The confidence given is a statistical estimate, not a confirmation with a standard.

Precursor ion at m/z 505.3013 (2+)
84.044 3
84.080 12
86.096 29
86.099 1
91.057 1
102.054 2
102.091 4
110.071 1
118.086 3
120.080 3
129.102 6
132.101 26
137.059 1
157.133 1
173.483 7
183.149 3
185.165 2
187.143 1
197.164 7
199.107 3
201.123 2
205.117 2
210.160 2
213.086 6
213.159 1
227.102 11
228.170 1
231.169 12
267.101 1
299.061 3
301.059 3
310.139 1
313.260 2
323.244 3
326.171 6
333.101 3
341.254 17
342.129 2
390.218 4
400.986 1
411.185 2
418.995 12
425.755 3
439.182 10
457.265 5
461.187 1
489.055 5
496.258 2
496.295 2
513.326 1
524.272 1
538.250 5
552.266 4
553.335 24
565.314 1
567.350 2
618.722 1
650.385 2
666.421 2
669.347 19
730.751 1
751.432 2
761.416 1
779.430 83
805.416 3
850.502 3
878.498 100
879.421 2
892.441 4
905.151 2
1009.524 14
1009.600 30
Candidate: KVLPDPEVI 0.99
Modified residues: none | Calculated mass: 1008.5855 Da | Error: +2.5 ppm | Matched intensity: 73% | Backbone bonds with an ion: 6 of 8 | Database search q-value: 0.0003 | Species: Homo sapiens
Fragment ions: 878.498 b8; 779.430 b7; 86.096 immonium L/I; 132.101 y1; 553.335 b5; 669.347 y6; 341.254 b3; 84.080 immonium K-NH3; 231.169 y2; 227.102 internal PE; 439.182 internal PDPE; 326.171 internal LPD; 213.086 internal PD; 538.250 internal PDPEV; 457.265 y4; 390.218 b7²⁺; 323.244 b3-H2O; 199.107 internal PE-CO; 84.044 immonium E-H2O; 850.502 a8; 496.295 precursor-H2O²⁺; 210.160 b2-H2O; 102.054 immonium E; 313.260 a3; 650.385 b6; 342.129 internal DPE; 751.432 a7; 228.170 b2; 761.416 b7-H2O; 310.139 internal PDP; 213.159 y2-H2O

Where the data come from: The sample analysed here came from Homo sapiens. Sample conditions: run type: fraction series; strain: SK-N-MC expressing HLA-A*02:01; material: cells; health: Ewing sarcoma; treatment: untreated; extract: HLA class I peptides (bb7.2 immunoprecipitation); fraction: 10. Keep in mind that nobody digested this sample with a protease before measuring it. Note that the instrument was Orbitrap Fusion.